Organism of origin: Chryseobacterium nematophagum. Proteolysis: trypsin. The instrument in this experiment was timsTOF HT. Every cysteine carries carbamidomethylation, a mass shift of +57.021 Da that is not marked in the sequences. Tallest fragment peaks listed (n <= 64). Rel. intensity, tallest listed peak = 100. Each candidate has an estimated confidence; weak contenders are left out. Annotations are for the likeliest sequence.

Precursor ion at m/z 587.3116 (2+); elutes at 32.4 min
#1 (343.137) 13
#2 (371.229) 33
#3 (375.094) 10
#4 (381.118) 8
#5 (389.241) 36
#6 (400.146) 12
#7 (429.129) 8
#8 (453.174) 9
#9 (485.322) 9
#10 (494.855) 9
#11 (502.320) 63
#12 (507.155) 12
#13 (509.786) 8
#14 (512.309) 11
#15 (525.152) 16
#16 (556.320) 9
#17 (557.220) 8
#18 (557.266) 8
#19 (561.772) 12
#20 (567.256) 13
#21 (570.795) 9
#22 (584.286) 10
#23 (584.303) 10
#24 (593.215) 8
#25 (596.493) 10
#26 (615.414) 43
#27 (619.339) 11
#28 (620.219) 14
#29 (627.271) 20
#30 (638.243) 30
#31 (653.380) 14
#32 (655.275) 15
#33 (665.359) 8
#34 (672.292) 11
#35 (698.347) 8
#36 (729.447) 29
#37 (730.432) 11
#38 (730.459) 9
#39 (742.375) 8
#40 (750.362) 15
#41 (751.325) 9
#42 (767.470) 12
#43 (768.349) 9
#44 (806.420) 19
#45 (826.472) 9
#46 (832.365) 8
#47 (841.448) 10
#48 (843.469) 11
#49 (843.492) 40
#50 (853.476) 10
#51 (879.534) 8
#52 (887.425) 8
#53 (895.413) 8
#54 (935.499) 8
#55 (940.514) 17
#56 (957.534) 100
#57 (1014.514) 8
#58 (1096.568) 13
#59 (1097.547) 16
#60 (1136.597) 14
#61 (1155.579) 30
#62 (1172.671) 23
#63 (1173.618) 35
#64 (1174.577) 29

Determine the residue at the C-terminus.
That is lysine (K).

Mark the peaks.
389.241	y3 +ELK
502.320	y4 +I
615.414	y5 +I
729.447	y6 +N
843.492	y7 +N
957.534	y8 +N
672.292	b6
371.229	y3-H2O
826.472	y7-NH3
940.514	y8-NH3
655.275	b6-NH3
768.349	b7-NH3
343.137	int NNN

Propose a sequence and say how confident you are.
SENNNIIELK
Reliability: 99%

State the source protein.
T9SS C-terminal target domain-containing protein (D1631_10175, A0A3M7THZ1), residues 501 to 510 (other genes whose proteins hold it: 1).

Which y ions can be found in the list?
y3, y4, y5, y6, y7 and y8.

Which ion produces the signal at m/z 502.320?
m/z 502.320: y4, the last 4 residues (IELK), charge 1+.